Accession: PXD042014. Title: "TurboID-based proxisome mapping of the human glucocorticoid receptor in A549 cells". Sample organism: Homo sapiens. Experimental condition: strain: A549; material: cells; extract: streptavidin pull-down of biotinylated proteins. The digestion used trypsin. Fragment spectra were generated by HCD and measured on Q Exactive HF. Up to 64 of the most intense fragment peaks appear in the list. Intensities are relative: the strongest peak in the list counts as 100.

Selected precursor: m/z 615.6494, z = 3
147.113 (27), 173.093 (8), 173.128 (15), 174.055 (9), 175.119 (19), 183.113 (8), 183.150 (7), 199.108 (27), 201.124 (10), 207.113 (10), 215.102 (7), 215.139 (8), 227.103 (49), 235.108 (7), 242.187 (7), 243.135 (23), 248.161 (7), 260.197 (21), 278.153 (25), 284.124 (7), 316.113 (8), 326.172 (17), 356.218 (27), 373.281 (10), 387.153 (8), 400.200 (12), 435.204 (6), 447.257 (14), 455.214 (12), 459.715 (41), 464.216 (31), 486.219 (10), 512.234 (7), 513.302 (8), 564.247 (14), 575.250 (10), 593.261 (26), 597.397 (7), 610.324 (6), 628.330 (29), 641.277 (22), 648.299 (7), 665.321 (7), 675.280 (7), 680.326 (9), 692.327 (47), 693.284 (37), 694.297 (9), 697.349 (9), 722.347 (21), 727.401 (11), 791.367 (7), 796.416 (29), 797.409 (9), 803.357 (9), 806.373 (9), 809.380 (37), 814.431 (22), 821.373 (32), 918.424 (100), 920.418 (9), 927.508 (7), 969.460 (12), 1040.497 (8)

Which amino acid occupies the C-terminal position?
Lysine, i.e. K.

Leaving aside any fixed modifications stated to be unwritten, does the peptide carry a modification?
No.

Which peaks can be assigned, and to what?
m/z 147.113: y1 +K
m/z 278.153: y2 +M
m/z 464.216: y4 +GE
m/z 593.261: y5 +E
m/z 692.327: y6 +V
m/z 821.373: y7 +E
m/z 918.424: y8 +P
m/z 459.715: y8 2+
m/z 242.187: b2 +LK
m/z 513.302: b5 +GDV
m/z 628.330: b6 +D
m/z 727.401: b7 +V
m/z 814.431: b8 +S
m/z 927.508: b9 +L
m/z 575.250: y5-H2O
m/z 803.357: y7-H2O
m/z 199.108: b4-NH3 2+
m/z 610.324: b6-H2O
m/z 796.416: b8-H2O
m/z 797.409: b8-NH3
m/z 173.128: int. SL-CO
m/z 183.113: int. SL-H2O
m/z 201.124: int. SL
m/z 215.102: int. DV
m/z 227.103: int. PE
m/z 316.113: int. EGE
m/z 326.172: int. PEV
m/z 387.153: int. GDVD
m/z 455.214: int. PEVE
m/z 512.234: int. PEVEG
m/z 641.277: int. PEVEGE

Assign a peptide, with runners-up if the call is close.
LKGDVDVSLPEVEGEMK (confidence 0.99)

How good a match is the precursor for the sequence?
Calc. m/z 615.6485, error +1.4 ppm.

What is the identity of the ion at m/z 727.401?
m/z 727.401 = b7; the first 7 residues (LKGDVDV), charge 1+.

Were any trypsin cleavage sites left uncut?
Cleavage did not occur after K2; the total is 1.